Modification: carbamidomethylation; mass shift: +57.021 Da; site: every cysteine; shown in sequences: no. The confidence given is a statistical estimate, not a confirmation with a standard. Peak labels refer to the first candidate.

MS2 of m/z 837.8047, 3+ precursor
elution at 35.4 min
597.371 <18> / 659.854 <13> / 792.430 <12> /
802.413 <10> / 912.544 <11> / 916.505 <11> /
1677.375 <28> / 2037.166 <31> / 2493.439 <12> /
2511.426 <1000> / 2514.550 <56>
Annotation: none
Suggested sequence: unknown
Neutral mass: 2510.392 Da

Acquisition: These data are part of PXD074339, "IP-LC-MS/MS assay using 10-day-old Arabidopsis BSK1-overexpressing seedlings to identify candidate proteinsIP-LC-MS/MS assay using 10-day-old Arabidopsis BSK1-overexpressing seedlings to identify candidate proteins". Material from Arabidopsis thaliana was analysed. Sample conditions: material: seedlings; time: 10 days; extract: anti-GFP immunoprecipitation. Protease for the digest: trypsin. The spectra come from timsTOF Pro, and fragmentation was by CID.